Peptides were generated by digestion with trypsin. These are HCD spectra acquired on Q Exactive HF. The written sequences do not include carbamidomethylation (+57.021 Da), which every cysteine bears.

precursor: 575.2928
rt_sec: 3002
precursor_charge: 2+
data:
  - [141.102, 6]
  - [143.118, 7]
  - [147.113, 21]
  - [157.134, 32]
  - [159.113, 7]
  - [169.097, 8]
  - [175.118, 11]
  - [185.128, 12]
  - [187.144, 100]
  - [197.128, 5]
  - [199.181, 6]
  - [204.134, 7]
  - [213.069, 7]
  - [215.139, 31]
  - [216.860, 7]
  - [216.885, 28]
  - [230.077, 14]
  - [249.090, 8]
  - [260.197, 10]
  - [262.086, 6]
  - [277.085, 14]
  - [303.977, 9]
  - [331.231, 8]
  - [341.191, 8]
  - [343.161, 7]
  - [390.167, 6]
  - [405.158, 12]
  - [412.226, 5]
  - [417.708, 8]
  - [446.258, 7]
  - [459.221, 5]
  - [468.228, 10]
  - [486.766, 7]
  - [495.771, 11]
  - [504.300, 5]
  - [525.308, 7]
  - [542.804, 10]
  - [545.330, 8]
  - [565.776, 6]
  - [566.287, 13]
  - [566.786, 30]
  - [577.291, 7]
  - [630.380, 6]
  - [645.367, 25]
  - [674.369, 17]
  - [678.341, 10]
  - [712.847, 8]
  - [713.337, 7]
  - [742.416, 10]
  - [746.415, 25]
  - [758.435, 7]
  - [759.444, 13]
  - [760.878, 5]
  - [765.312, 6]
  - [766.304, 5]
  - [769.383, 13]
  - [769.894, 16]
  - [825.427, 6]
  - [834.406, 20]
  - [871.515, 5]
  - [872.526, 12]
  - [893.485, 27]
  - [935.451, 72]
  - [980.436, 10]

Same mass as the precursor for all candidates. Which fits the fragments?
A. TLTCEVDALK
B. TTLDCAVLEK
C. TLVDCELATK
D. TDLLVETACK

TLTCEVDALK, option A.

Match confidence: very strong
Fragment annotation: 147.113 y1, 157.134 int AL-CO, 185.128 int AL, 187.144 a2, 197.128 b2-H2O, 215.139 b2, 260.197 y2, 262.086 int TC, 331.231 y3, 417.708 y7++, 446.258 y4, 459.221 y8-H2O++, 468.228 y8++, 545.330 y5, 566.287 precursor-H2O++, 566.786 precursor-NH3++, 674.369 y6, 834.406 y7, 935.451 y8